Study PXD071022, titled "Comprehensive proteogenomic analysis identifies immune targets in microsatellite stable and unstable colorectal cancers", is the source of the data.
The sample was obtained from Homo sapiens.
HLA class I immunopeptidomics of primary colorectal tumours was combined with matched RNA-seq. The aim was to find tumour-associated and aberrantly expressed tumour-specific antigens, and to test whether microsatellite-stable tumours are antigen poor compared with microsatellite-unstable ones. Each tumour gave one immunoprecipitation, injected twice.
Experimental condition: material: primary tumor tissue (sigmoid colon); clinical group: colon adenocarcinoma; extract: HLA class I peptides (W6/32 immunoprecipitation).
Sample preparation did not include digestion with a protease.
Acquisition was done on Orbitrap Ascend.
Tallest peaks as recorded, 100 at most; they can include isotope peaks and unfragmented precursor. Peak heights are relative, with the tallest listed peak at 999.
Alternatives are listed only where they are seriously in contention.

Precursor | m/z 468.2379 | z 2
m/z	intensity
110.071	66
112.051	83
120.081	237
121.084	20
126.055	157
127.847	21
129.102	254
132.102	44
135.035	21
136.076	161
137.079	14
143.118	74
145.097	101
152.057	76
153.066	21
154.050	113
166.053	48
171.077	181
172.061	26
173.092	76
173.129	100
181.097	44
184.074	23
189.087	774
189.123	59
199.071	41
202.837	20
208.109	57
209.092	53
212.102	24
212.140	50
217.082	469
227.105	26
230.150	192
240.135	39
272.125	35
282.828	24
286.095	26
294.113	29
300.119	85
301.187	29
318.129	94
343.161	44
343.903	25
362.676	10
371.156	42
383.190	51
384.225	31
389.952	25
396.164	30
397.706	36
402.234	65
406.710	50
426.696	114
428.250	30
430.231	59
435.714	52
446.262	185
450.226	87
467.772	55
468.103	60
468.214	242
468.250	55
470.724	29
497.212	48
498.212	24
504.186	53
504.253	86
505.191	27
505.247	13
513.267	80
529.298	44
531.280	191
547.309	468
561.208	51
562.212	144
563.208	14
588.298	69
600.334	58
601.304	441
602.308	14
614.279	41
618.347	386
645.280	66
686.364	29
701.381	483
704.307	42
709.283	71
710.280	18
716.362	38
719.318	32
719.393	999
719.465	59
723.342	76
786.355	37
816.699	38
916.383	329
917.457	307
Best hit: SETATKEGI [almost certain, 99%]
Mods: none
Calculated mass: 934.4607 Da
Precursor mass error: +0.5 ppm
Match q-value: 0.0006
Order taken from the database: S1-E2, K6-E7
Ions assigned:
132.10,y1
189.12,y2
446.26,y4
547.31,y5
618.35,y6
719.39,y7
217.08,b2
318.13,b3
428.25,y4-H2O
529.30,y5-H2O
600.33,y6-H2O
701.38,y7-H2O
199.07,b2-H2O
300.12,b3-H2O
371.16,b4-H2O
189.09,a2
145.10,internal TA-CO
173.09,internal TA
212.14,internal TK-H2O
230.15,internal TK
301.19,internal ATK
402.23,internal TATK
430.23,internal ATKE